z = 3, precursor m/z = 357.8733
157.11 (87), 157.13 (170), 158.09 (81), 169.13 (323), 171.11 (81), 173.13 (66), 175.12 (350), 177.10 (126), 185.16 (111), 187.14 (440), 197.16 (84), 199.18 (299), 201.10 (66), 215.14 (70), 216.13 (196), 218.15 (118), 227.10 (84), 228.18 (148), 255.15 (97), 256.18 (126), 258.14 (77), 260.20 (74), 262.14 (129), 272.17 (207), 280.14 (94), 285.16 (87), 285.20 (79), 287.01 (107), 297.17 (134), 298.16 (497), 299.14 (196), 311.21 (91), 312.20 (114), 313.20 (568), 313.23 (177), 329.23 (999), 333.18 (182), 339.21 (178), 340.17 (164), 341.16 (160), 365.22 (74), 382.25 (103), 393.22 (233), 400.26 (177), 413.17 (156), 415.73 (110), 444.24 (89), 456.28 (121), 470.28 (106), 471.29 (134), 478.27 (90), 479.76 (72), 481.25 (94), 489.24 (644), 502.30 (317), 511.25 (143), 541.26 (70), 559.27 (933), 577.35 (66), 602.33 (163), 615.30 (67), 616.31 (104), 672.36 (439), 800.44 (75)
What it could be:
* IASKLPEADK [confident, 99%]
PTMs: none
Molecular formula: C47H82N12O16
Share of listed intensity explained: 22%
Backbone bonds with an ion: 7 of 9
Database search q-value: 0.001
Neutral mass: 1070.598 Da
Residues whose order the peaks leave open: P6-E7, D9-K10
Peak annotations: 262.14 y2 +DK, 333.18 y3 +A, 559.27 y5 +PE, 280.14 y5^2, 672.36 y6 +L, 800.44 y7 +K, 444.24 y8^2 +S, 479.76 y9^2 +A, 400.26 b4, 541.26 y5-H2O, 382.25 b4-H2O, 157.13 a2, 413.17 int. PEAD

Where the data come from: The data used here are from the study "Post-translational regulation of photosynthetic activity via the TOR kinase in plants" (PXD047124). The sample was prepared from Nicotiana benthamiana. Cleavage enzyme: trypsin. Acquired on Q Exactive with HCD.